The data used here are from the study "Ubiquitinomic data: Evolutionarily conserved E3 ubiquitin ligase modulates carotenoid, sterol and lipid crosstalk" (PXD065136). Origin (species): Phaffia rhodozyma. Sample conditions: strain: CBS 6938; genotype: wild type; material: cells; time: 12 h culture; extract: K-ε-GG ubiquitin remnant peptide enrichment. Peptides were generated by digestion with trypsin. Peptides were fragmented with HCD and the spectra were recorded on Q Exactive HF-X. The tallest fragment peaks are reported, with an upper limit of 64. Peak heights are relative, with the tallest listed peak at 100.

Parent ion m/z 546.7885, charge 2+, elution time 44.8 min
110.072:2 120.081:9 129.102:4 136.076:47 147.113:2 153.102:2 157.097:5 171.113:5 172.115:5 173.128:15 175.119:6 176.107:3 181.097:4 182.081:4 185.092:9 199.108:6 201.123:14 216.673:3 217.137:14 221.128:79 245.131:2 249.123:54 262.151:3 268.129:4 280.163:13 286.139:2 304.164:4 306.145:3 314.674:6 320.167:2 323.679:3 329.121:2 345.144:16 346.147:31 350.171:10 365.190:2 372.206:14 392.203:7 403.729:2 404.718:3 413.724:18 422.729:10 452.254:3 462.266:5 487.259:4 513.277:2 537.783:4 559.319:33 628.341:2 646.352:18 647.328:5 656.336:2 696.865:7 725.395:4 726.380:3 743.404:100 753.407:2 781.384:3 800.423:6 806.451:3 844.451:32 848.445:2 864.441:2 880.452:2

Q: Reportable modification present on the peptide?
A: No, none.

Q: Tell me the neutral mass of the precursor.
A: M = (m/z − 1.00728) × 2 = 1091.562 Da.

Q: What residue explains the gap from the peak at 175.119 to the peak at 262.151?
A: The gap equals 87.032 and corresponds to serine (S), which has a residue mass of 87.032.

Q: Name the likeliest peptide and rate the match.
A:
#1 TFTPSPSLSR - confident

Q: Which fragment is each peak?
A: 175.12 y1 | 262.15 y2 | 462.27 y4 | 559.32 y5 | 280.16 y5(2+) | 646.35 y6 | 323.68 y6(2+) | 743.40 y7 | 372.21 y7(2+) | 844.45 y8 | 422.73 y8(2+) | 249.12 b2 | 350.17 b3 | 628.34 y6-18 | 314.67 y6-18(2+) | 725.40 y7-18 | 726.38 y7-17 | 413.72 y8-18(2+) | 487.26 y9-18(2+) | 221.13 a2 | 537.78 precursor-18(2+) | 157.10 internal PS-28 | 171.11 internal TP-28 | 173.13 internal SL-28 | 181.10 internal TP-18 | 185.09 internal PS | 199.11 internal TP | 201.12 internal SL | 268.13 internal TPS-18 | 286.14 internal TPS | 120.08 immonium F

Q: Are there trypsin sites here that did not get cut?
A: Zero.